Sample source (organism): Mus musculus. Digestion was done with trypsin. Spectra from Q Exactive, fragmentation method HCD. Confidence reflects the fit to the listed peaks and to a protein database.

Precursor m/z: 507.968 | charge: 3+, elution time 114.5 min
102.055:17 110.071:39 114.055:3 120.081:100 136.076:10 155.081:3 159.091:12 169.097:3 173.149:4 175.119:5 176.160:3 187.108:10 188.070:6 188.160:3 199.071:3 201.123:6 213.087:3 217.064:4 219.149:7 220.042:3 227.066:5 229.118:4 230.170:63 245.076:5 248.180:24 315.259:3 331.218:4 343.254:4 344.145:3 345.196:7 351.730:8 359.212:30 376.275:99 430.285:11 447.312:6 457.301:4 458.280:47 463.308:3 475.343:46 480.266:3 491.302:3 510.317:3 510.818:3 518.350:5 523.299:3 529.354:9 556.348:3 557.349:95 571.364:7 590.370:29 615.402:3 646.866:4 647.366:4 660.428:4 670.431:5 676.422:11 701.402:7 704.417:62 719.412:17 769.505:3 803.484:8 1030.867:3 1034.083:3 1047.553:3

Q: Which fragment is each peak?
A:
y1	376.28
y2	475.34
y3	590.37
y4	719.41
b1	359.21
b2	458.28
b3	557.35
b4	704.42
b5	803.48
b7	1047.55
y4-H2O	701.40
a1	331.22
a2	430.29
a3	529.35
a4	676.42
internal VE-CO	201.12
internal ED-H2O	227.07
internal VE	229.12
internal ED	245.08
internal VED	344.15
E immonium	102.06
F immonium	120.08
intact tag	230.17

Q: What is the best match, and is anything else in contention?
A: [TMT6plex]-EVVFVEDVK[TMT6plex], very high, 99%

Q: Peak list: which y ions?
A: y1, y2, y3 and y4.

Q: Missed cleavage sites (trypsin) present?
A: Zero missed sites.

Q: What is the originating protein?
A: E3 ubiquitin-protein ligase UBR5 (Ubr5, Q80TP3), residues 649 to 657.

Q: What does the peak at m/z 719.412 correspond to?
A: mz=719.412; ion=y4; description=the last 4 residues (EDVK), charge 1+